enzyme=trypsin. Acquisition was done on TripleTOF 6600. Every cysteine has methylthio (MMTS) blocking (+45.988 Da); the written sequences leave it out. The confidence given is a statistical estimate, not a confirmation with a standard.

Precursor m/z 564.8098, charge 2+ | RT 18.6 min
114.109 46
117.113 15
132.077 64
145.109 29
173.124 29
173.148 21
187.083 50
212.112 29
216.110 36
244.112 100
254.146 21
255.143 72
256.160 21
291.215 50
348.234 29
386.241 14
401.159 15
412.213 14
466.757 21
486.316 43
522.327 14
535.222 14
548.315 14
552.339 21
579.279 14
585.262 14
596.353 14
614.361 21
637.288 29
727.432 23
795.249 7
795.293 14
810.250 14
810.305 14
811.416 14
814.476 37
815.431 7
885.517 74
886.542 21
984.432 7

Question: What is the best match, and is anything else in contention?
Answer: GWASLQTIPR (99%)

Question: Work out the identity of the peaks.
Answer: 216.110 [a2], 244.112 [b2], 255.143 [y2-17], 486.316 [y4], 596.353 [y5-18], 614.361 [y5], 727.432 [y6], 814.476 [y7], 885.517 [y8]